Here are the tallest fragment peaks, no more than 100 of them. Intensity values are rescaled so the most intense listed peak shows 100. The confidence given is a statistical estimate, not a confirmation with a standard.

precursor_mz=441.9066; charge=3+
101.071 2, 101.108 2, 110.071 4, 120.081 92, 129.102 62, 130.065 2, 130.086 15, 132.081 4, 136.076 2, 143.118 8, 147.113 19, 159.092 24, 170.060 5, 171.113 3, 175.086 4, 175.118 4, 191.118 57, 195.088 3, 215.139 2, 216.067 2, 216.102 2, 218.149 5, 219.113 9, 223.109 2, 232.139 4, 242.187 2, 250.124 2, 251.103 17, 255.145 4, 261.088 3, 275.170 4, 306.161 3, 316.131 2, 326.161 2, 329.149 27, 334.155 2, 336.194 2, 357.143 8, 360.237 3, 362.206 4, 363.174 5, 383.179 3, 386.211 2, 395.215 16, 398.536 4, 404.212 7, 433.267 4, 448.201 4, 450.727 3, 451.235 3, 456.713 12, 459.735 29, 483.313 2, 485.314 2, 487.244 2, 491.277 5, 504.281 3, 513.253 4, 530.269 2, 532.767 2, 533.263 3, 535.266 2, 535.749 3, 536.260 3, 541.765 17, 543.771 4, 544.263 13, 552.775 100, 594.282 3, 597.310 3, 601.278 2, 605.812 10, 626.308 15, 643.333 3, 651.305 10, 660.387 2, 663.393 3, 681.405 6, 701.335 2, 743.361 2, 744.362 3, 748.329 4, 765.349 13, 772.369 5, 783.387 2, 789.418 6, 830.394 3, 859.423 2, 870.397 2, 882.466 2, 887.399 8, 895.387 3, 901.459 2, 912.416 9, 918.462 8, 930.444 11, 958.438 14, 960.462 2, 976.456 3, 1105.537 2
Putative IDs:
1. LKGLFNGCMKGR, probability 99%
Modifications: none
Formula: C57H98N18O14S2
Calculated mass: 1322.6951 Da
Precursor mass error: +2.1 ppm
Matched intensity: 26%
Bond coverage: 11 of 11
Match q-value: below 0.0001
Protein's organism: Akkermansia muciniphila
Observed mass: 1322.698 Da
Residues the ladder does not order: none
Ions assigned:
m/z 120.081: F immonium
m/z 541.765: y10^2+
m/z 765.349: y7
m/z 456.713: y8^2+
m/z 605.812: y11^2+
m/z 651.305: y6
m/z 912.416: y8
m/z 404.212: y11^3+
m/z 491.277: y4
m/z 448.201: y8-17^2+
m/z 748.329: y7-17
m/z 175.118: y1
m/z 232.139: y2
m/z 513.253: y9^2+
m/z 383.179: y7^2+
m/z 360.237: y3
m/z 895.387: y8-17
m/z 594.282: y5
m/z 597.310: y11-17^2+
m/z 533.263: y10-17^2+
m/z 242.187: b2
m/z 326.161: y6^2+
m/z 101.108: K immonium
Probably mixed in: AFWEERAASGAK (3+, m/z 441.55): y1 147.113, y2 218.149, b2 219.113, y3 275.170, y4 362.206, y8 789.418, y9 918.462

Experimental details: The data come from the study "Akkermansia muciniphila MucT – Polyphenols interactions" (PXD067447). organism=Akkermansia muciniphila ATCC BAA-835. Recorded for this sample: strain: MucT (ATCC BAA-835); material: cells; medium: basal medium; treatment: vehicle control; time: 21 h. Digestion enzyme: trypsin. Acquisition details: instrument Orbitrap Exploris 480, fragmentation HCD.